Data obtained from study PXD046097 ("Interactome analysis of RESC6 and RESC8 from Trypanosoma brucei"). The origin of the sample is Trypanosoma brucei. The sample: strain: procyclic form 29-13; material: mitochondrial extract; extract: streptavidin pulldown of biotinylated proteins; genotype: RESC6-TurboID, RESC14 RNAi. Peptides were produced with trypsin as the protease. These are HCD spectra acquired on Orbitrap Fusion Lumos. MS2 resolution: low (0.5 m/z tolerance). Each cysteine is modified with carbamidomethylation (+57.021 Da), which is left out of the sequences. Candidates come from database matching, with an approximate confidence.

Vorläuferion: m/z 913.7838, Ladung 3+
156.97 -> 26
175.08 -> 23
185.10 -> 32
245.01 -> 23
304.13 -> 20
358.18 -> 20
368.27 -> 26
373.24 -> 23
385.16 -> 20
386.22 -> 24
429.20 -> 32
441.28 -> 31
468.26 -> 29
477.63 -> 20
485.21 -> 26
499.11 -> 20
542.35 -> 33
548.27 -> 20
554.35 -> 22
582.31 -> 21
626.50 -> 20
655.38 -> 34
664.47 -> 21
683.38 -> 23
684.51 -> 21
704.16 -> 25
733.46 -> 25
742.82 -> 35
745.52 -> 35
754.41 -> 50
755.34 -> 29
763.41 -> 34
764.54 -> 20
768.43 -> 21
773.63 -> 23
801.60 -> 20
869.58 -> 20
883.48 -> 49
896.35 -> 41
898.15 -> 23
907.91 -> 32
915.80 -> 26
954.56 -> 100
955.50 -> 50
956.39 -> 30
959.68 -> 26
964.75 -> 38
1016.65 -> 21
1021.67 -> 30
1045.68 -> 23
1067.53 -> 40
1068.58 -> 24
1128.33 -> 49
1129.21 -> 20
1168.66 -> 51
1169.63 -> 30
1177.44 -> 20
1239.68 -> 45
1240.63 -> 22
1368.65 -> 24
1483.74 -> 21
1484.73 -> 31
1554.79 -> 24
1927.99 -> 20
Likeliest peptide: LASNVTLLDEEADEATIAEAELHER
Posterior probability: 0.99
Intensity explained: 58%; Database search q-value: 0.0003; Species: Trypanosoma brucei; Residues whose order the peaks leave open: L1-A2, S3-N4, T6-L8, D9-E11
Peak identities: y8 = 954.56 | y10 = 1168.66 | y8 iso1 = 955.50 | y6 = 754.41 | y7 = 883.48 | y20++ = 1128.33 | y11 = 1239.68 | y9 = 1067.53 | y17++ = 964.75 | y13++ = 742.82 | b2 = 185.10 | prec-H2O+++ = 907.91 | y3 = 441.28 | y10 iso1 = 1169.63 | b5-NH3 = 468.26 | y6 iso1 = 755.34 | b4-H2O = 368.27 | b5 = 485.21 | y13-H2O++ = 733.46 | y12 = 1368.65 | b4 = 386.22 | y9 iso1 = 1068.58 | y14 = 1554.79 | y16-H2O++ = 898.15 | y5 = 683.38 | y1 = 175.08 | y11 iso1 = 1240.63 | y4 = 554.35 | y13 = 1483.74 | y2 = 304.13 | y17 = 1927.99 | y21++ = 1177.44 | a4 = 358.18